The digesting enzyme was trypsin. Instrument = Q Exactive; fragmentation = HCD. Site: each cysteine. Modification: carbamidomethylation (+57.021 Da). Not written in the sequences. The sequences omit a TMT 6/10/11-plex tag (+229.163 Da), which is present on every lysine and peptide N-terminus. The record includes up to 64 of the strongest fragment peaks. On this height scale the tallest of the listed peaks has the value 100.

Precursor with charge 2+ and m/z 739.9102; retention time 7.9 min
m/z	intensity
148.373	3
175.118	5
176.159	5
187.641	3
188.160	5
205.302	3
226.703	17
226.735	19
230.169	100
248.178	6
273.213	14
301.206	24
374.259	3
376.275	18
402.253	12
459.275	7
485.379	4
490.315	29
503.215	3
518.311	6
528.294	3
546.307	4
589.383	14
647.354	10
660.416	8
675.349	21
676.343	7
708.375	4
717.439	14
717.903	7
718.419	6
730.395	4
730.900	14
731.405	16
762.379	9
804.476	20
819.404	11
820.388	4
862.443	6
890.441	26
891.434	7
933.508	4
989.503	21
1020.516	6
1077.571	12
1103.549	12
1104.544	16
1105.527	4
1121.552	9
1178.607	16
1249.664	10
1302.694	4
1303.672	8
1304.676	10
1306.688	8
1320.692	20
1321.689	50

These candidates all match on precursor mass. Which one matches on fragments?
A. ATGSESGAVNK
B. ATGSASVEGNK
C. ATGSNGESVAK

A = ATGSESGAVNK.

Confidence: secure, 99%
Peak assignments: tag ion = 230.169, a1 = 273.213, b1 = 301.206, a2 = 374.259, y1 = 376.275, b2 = 402.253, b3 = 459.275, y2 = 490.315, a4 = 518.311, b4-H2O = 528.294, b4 = 546.307, y3 = 589.383, a5 = 647.354, y4 = 660.416, b5 = 675.349, b5 M+1 = 676.343, y5 = 717.439, prec-H2O^2 = 730.900, prec-NH3^2 = 731.405, b6 = 762.379, y6 = 804.476, b7 = 819.404, a8 = 862.443, b8 = 890.441, b8 M+1 = 891.434, y7 = 933.508, b9 = 989.503, y9 = 1077.571, b10 = 1103.549, b10 M+1 = 1104.544, y10 = 1178.607